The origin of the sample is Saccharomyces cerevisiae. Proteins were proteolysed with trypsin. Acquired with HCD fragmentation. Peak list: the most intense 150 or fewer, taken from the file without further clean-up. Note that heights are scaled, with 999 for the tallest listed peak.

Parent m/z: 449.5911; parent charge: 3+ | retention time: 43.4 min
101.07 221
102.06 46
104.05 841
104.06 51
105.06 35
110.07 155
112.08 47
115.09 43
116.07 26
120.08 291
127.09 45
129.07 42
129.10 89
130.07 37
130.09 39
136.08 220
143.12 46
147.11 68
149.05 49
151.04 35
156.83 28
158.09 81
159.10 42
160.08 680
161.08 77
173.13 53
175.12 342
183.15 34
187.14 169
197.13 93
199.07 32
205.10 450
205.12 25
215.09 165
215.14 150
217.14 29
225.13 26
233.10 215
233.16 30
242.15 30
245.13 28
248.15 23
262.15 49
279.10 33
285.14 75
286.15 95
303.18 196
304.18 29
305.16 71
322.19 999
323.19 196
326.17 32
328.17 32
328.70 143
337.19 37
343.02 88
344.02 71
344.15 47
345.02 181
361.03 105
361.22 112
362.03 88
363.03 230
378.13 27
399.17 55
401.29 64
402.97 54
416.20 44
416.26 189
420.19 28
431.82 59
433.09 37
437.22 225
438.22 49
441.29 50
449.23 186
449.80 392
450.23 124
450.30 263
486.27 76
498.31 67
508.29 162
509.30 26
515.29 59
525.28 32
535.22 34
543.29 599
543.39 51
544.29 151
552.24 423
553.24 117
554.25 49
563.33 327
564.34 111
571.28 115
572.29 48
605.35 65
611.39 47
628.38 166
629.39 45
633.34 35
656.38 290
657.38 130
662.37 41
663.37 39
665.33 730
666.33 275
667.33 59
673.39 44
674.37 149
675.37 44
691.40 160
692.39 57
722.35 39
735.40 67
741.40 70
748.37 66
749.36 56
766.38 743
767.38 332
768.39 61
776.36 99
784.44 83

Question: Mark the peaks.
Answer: y(1) 175.12; y(2) 303.18; y(3) 416.26; y(4) 563.33; y(5) 691.40; b(4) 486.27; b(5) 543.29; b(6) 656.38; b(7) 784.44; y(1)-NH3 158.09; y(2)-NH3 286.15; y(5)-NH3 674.37; b(2)-NH3 2+ 127.09; b(5)-H2O 525.28; a(5) 515.29; a(6) 628.38; Imm-Q 101.07; Imm-E 102.06; Imm-F 120.08; y(2) isotope 304.18; b(5) isotope 544.29; y(4) isotope 564.34; b(6) isotope 657.38; y(5)-NH3 isotope 675.37

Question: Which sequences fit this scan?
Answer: RLSEGLQFLQR
Conf.: confident
Lower-ranked matches: n/a
Likely interfering peptide: ERLDGLGPFVSR (3+), giving y(2) 262.15; y(3) 361.22; y(4) 508.29; b(5) 571.28; y(6) 662.37